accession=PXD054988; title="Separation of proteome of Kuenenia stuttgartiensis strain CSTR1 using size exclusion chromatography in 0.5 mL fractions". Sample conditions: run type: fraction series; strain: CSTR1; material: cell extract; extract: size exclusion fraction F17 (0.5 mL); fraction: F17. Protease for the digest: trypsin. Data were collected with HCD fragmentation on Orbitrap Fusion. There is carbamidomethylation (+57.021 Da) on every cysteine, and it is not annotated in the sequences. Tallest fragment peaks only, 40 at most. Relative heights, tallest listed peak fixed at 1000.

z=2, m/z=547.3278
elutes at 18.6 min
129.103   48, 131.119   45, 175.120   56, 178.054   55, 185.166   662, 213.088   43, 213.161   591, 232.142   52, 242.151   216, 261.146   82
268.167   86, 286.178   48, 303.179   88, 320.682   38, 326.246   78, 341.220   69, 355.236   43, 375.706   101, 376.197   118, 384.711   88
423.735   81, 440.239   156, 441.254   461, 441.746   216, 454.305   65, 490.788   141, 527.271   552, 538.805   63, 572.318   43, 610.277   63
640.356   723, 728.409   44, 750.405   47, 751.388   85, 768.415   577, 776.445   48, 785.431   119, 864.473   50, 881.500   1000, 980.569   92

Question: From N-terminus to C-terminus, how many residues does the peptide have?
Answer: The peptide is 10 residues long.

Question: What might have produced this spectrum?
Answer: IVLQLSHAGR (confidence 99%)

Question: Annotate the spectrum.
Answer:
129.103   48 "?", 131.119   45 "?", 175.120   56 "y1", 178.054   55 "?", 185.166   662 "a2", 213.088   43 "?", 213.161   591 "b2", 232.142   52 "y2", 242.151   216 "int. LQ", 261.146   82 "?"
268.167   86 "?", 286.178   48 "?", 303.179   88 "y3", 320.682   38 "y6++", 326.246   78 "b3", 341.220   69 "int. VLQ", 355.236   43 "int. LQL", 375.706   101 "y7-H2O++", 376.197   118 "y7-NH3++", 384.711   88 "y7++"
423.735   81 "?", 440.239   156 "y4", 441.254   461 "y8++", 441.746   216 "?", 454.305   65 "b4", 490.788   141 "y9++", 527.271   552 "y5", 538.805   63 "?", 572.318   43 "?", 610.277   63 "?"
640.356   723 "y6", 728.409   44 "?", 750.405   47 "y7-H2O", 751.388   85 "y7-NH3", 768.415   577 "y7", 776.445   48 "?", 785.431   119 "?", 864.473   50 "y8-NH3", 881.500   1000 "y8", 980.569   92 "y9"

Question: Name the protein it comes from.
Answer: Similar to NADH oxidase (kustd1906, Q1PZY3, Kuenenia stuttgartiensis), residues 118 to 127; the same sequence is also encoded elsewhere (other genes: 2).

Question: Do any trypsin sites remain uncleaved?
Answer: Missed cleavages: none.

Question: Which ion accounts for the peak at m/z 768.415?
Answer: The annotation at m/z 768.415 is y7, which stands for the last 7 residues (QLSHAGR), charge 1+.

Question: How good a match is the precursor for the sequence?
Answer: The mass error is +0.6 ppm, as the calculated m/z is 547.3275.